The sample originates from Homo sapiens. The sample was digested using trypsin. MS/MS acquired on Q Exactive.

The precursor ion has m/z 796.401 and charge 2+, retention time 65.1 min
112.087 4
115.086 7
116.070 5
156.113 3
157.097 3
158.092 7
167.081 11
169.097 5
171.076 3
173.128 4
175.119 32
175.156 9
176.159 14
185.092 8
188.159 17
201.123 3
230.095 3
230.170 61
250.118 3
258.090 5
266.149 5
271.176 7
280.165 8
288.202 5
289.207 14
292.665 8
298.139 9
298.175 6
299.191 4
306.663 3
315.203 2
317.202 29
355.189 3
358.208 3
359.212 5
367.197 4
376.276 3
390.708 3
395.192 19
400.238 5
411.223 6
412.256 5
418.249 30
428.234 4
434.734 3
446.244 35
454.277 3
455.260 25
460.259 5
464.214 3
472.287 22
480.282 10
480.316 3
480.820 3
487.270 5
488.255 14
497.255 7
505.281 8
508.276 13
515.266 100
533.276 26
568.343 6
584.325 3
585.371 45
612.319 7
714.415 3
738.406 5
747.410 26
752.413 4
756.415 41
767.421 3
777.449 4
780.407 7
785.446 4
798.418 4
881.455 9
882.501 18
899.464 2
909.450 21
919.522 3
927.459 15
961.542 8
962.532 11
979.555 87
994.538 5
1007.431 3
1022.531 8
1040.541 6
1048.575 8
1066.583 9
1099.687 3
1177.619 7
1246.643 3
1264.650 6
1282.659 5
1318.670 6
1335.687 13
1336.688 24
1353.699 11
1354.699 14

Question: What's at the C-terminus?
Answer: R, arginine.

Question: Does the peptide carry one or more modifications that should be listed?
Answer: Yes. On the peptide: a TMT 6/10/11-plex tag on the N-terminus and phosphorylation on S3.

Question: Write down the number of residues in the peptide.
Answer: Its length is 12 residues.

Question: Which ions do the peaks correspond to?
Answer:
175.12 y1+ +R
288.20 y2+ +L
472.29 y4+ +PS
585.37 y5+ +L
714.42 y6+ +E
785.45 y7+ +A
882.50 y8+ +P
979.56 y9+ +P
317.20 b1+ +(+229.16)-S
446.24 b2+ +E
1007.43 b7+
158.09 y1-NH3+
271.18 y2-NH3+
358.21 y3-NH3+
454.28 y4-H2O+
455.26 y4-NH3+
568.34 y5-NH3+
961.54 y9-H2O+
962.53 y9-NH3+
1048.58 y10-H3PO4+
1177.62 y11-H3PO4+
428.23 b2-H2O+
515.27 b3-H3PO4+
612.32 b4-H3PO4+
780.41 b6-H3PO4+
909.45 b7-H3PO4+
1022.53 b8-H3PO4+
289.21 a1+
418.25 a2+
747.41 precursor-H3PO4++
157.10 int(PS-CO)
167.08 int(PS-H2O)
169.10 int(PA)
173.13 int(SL-CO)
185.09 int(PS)
201.12 int(SL)
266.15 int(PPA)
280.17 int(LPS-H2O)
298.14 int(PAE)
298.18 int(LPS)
395.19 int(PPAE)
411.22 int(PAEL)
508.28 int(PPAEL)
112.09 immonium R-NH3
230.17 whole tag

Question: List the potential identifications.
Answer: (+229.16)-SES(+79.97)PPAELPSLR, probability 0.99

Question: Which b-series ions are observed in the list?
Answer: b1, b2 and b7.

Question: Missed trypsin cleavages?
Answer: None were missed.

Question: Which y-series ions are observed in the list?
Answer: y1, y2, y4, y5, y6, y7, y8 and y9.